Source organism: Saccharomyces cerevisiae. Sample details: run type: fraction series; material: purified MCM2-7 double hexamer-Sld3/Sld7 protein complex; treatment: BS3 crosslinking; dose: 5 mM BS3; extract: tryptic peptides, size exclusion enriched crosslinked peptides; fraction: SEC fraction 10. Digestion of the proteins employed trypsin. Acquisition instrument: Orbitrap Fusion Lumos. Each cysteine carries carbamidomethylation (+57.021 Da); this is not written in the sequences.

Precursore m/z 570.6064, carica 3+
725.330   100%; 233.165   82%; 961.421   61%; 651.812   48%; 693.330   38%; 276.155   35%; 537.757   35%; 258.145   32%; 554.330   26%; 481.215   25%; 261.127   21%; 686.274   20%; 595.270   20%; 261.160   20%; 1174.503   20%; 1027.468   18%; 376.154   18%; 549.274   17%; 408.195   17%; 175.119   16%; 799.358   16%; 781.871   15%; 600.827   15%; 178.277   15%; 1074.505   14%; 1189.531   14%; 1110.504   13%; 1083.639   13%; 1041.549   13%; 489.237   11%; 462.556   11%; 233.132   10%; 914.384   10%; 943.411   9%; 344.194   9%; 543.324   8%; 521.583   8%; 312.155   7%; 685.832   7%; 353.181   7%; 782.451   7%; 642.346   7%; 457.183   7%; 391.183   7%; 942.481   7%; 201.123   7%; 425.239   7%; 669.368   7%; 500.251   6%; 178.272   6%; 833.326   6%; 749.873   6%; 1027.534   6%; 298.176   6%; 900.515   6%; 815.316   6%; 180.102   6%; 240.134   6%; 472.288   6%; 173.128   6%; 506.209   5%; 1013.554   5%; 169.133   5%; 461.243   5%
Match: FLM[Oxidation]LDIPSRDDDEK
Conf.: near certain
Alternative assignments: none
PTMs: oxidation on M3
Calculated mass: 1708.7978 Da
Precursor error: -0.3 ppm
Intensity explained: 68%
Taxon: Saccharomyces cerevisiae
Precursor neutral mass: 1708.797 Da
Peptide ends: one end was not made by the enzyme
Residues the ladder does not order: P7-D10, E13-K14
Labelled peaks:
725.330   100% <y12++>; 233.165   82% <a2>; 961.421   61% <y8>; 651.812   48% <y11++>; 693.330   38% <y12-CH4SO++>; 276.155   35% <y2>; 537.757   35% <y9++>; 258.145   32% <y2-H2O>; 554.330   26% <none>; 481.215   25% <y8++>; 261.127   21% <int LM[Oxidation]>; 686.274   20% <int PSRDDD>; 595.270   20% <y10++>; 261.160   20% <b2>; 1174.503   20% <none>; 1027.468   18% <none>; 376.154   18% <int M[Oxidation]LD>; 549.274   17% <p-CH4SO+++>; 408.195   17% <b3>; 175.119   16% <none>; 799.358   16% <none>; 781.871   15% <y13++>; 600.827   15% <none>; 178.277   15% <none>; 1074.505   14% <y9>; 1189.531   14% <y10>; 1110.504   13% <none>; 1083.639   13% <none>; 1041.549   13% <none>; 489.237   11% <int LM[Oxidation]LD>; 462.556   11% <none>; 233.132   10% <int LM[Oxidation]-CO>; 914.384   10% <none>; 943.411   9% <y8-H2O>; 344.194   9% <b3-CH4SO>; 543.324   8% <none>; 521.583   8% <y13+++>; 312.155   7% <none>; 685.832   7% <none>; 353.181   7% <none>; 782.451   7% <none>; 642.346   7% <none>; 457.183   7% <none>; 391.183   7% <y3>; 942.481   7% <none>; 201.123   7% <none>; 425.239   7% <none>; 669.368   7% <none>; 500.251   6% <none>; 178.272   6% <none>; 833.326   6% <none>; 749.873   6% <y13-CH4SO++>; 1027.534   6% <none>; 298.176   6% <int IPS>; 900.515   6% <none>; 815.316   6% <none>; 180.102   6% <none>; 240.134   6% <none>; 472.288   6% <none>; 173.128   6% <none>; 506.209   5% <y4>; 1013.554   5% <none>; 169.133   5% <none>; 461.243   5% <none>